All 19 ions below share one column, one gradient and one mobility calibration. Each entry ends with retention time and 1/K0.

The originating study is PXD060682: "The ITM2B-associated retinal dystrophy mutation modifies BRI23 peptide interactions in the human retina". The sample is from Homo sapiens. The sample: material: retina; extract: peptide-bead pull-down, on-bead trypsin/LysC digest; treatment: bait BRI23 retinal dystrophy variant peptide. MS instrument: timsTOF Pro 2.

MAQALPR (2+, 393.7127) RT 10.8 min; 1/K0 = 0.759
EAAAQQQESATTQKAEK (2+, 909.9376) RT 5.5 min; 1/K0 = 1.095
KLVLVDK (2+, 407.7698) RT 12.3 min; 1/K0 = 0.764
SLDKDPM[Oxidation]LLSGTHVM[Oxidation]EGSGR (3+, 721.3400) RT 25.6 min; 1/K0 = 0.961
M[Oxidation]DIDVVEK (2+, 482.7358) RT 19.8 min; 1/K0 = 0.825
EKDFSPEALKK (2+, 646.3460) RT 11.7 min; 1/K0 = 0.958
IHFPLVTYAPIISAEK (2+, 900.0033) RT 38.5 min; 1/K0 = 1.152
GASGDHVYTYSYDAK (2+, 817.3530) RT 13.6 min; 1/K0 = 1.080
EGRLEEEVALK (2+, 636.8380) RT 16.6 min; 1/K0 = 0.943
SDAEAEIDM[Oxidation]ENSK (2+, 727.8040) RT 14.0 min; 1/K0 = 0.977
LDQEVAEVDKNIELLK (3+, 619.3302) RT 32.5 min; 1/K0 = 0.941
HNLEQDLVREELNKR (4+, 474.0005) RT 23.1 min; 1/K0 = 0.770
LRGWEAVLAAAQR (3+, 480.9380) RT 34.2 min; 1/K0 = 0.809
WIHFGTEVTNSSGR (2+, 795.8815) RT 24.4 min; 1/K0 = 1.062
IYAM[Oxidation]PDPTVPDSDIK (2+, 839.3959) RT 29.3 min; 1/K0 = 1.072
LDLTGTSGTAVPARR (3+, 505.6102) RT 16.8 min; 1/K0 = 0.836
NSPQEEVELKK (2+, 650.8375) RT 10.4 min; 1/K0 = 0.947
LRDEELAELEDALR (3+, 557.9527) RT 36.2 min; 1/K0 = 0.859
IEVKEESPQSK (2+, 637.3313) RT 7.5 min; 1/K0 = 0.932